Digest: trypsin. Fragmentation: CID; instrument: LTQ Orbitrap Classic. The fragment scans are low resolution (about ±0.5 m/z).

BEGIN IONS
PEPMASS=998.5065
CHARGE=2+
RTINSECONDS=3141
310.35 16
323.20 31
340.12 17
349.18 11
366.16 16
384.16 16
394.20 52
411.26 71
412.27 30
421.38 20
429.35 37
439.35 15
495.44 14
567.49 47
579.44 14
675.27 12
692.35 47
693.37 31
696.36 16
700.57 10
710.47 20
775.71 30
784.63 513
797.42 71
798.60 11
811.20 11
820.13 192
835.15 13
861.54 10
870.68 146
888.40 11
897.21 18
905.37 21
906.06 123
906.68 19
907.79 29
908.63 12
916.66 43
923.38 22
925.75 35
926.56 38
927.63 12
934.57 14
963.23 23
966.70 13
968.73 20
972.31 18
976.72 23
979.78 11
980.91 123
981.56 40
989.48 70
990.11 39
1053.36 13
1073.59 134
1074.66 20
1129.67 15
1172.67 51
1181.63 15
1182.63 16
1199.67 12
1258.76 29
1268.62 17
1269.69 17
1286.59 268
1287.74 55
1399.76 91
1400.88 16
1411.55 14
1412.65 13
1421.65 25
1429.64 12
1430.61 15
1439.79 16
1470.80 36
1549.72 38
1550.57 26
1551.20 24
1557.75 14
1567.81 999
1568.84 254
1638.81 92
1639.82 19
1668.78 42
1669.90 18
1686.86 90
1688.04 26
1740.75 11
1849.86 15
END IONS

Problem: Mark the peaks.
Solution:
  567.49 y4
  696.36 y5
  797.42 y6
  926.56 y7
  1073.59 y8
  1172.67 y9
  1286.59 y10
  1399.76 y11
  1470.80 y12
  1567.81 y13
  784.63 y13++
  1638.81 y14
  820.13 y14++
  870.68 y15++
  906.06 y16++
  963.23 y17++
  429.35 b5
  710.47 b8
  923.38 b10
  1199.67 b12
  1686.86 b16
  421.38 y3-H2O
  1549.72 y13-H2O
  411.26 b5-H2O
  692.35 b8-H2O
  1668.78 b16-H2O
  989.48 precursor-H2O++
  798.60 y6 13C
  927.63 y7 13C
  1074.66 y8 13C
  1287.74 y10 13C
  1400.88 y11 13C
  1550.57 y13-H2O 13C
  1568.84 y13 13C
  1639.82 y14 13C
  1688.04 b16 13C

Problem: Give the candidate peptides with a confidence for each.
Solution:
1) ANATAPAINVFETEKEYK [0.99]

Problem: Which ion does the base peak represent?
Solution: At m/z 1567.81: y13, corresponding to the last 13 residues (PAINVFETEKEYK), charge 1+.

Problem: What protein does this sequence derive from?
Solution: Heat shock protein Hsp20 (ERS852557_02001, A0A174RZ40), residues 27 to 44 (not unique: other genes encoding it, 2).